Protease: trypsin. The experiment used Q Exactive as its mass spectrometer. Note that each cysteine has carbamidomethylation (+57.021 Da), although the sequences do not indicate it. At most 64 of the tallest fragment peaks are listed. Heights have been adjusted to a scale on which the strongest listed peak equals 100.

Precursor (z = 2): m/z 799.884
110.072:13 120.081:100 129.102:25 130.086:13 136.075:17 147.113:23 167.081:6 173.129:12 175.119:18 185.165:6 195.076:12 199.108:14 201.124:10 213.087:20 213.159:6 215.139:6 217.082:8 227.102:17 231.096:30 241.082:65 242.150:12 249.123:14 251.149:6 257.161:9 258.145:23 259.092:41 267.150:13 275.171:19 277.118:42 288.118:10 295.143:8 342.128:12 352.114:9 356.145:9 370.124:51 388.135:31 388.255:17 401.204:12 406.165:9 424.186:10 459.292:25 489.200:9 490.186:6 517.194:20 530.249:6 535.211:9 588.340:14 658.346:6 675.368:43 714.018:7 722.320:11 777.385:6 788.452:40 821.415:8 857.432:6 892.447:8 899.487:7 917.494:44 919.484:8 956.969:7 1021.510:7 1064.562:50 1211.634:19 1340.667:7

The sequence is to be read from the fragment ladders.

The neutral mass is 1597.753 Da for the 2+ precursor at m/z 799.884.

y series | from C-terminus | start H2O + H+ (19.018):
y1 147.113: +128.095 = K
y2 275.171: +128.058 = Q
y3 388.255: +113.084 = L/I
y4 459.292: +71.037 = A
y5 588.340: +129.048 = E
y6 675.368: +87.028 = S
y7 788.452: +113.084 = L/I
y8 917.494: +129.042 = E
y9 1064.562: +147.068 = F
y10 1211.634: +147.072 = F
y11 1340.667: +129.033 = E
The last y ion falls 258.09 short of MH+, which corresponds to perhaps E + E

b ladder, read from the N-terminal end, beginning with a proton (1.007):
b2 259.092: +258.085 = perhaps E + E
b3 388.135: +129.043 = E

Combined: [258.085 Da]EFFELSEALQK. These steps give only the mass of each gap. Read L as L or I.

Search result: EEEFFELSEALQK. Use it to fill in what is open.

258.085 Da is EE, whose residues add up to 258.085.
Calculated mass 1597.751 Da; observed 1597.753 Da.

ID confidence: very strong, 99%
Fragment ions:
120.081 → imm. F
241.082 → b2-H2O
370.124 → b3-H2O
1064.562 → y9
917.494 → y8
675.368 → y6
277.118 → int EF
259.092 → b2
788.452 → y7
388.135 → b3
231.096 → a2
129.102 → y1-H2O
459.292 → y4
147.113 → y1
258.145 → y2-NH3
517.194 → b4-H2O
275.171 → y2
1211.634 → y10
388.255 → y3
249.123 → int EF-CO
588.340 → y5
130.086 → y1-NH3
267.150 → int FF-CO
173.129 → int LS-CO
401.204 → int LSEA
242.150 → int LQ
288.118 → int SEA
424.186 → int EFF
201.124 → int LS
257.161 → y2-H2O
295.143 → int FF
217.082 → int SE
1340.667 → y11
899.487 → y8-H2O
658.346 → y6-NH3